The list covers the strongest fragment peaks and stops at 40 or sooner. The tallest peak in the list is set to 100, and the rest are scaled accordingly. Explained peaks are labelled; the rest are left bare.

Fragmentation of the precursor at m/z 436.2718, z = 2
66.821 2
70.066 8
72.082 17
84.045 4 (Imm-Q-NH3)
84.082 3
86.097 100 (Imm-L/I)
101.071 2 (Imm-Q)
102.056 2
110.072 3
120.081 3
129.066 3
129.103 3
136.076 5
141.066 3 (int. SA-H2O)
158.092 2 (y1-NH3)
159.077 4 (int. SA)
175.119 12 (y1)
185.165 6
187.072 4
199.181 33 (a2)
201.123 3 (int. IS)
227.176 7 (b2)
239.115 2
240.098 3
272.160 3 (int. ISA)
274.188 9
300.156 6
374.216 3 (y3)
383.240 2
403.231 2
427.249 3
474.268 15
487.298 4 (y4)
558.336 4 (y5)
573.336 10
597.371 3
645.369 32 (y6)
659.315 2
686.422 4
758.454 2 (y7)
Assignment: LISALAQR
Reliability: 99%
Modifications: none | Elemental formula: C38H70N12O11 | Calculated monoisotopic mass: 870.5287 Da | Share of listed intensity explained: 65% | Bonds covered: 6 of 7 | Protein: Poly(R)-hydroxyalkanoic acid synthase, class I (Pden_0958, A1B0M5) | Organism: Paracoccus denitrificans

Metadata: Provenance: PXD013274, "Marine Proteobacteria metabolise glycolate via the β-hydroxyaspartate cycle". Species of origin: Paracoccus denitrificans PD1222. Experimental condition: strain: PD1222; material: cells; time: mid-exponential phase; extract: SDS lysate, tryptic peptides (SP3). The enzyme used for digestion was trypsin. Recorded on Q Exactive.